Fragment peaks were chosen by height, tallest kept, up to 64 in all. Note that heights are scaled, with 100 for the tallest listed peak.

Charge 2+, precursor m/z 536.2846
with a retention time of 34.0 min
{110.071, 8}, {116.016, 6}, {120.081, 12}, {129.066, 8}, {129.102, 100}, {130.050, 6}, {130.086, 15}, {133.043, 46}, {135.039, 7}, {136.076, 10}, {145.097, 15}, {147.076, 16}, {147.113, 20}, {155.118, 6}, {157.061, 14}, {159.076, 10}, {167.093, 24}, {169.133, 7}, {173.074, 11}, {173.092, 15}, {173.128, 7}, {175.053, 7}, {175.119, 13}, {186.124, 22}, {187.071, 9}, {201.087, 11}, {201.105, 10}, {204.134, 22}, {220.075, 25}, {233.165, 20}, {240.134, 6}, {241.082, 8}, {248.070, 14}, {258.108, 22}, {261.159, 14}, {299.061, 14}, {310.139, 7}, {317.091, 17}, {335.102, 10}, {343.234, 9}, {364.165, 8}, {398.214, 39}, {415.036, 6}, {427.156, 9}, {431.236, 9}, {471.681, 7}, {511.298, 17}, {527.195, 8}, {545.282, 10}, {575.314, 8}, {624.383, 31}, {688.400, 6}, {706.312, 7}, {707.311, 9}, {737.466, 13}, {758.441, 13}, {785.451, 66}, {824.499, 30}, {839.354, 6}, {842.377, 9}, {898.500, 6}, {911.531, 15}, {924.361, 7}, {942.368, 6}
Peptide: C(cam)SSILIH(cam)GK, 75%
Measured neutral mass: 1070.555 Da
Matched peaks:
110.07 Imm-H
129.10 y1-H2O
130.09 y1-NH3
133.04 a1
147.11 y1
186.12 y2-H2O
204.13 y2
220.08 a2
248.07 b2
317.09 b3-H2O
335.10 b3
398.21 y3
511.30 y4
624.38 y5
737.47 y6
824.50 y7
911.53 y8

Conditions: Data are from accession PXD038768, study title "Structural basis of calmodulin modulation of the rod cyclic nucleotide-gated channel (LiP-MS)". The sample analysed here came from Bos taurus. The sample: material: rod outer segment membranes. The protease here was trypsin. Acquired on Orbitrap Exploris 480 with HCD.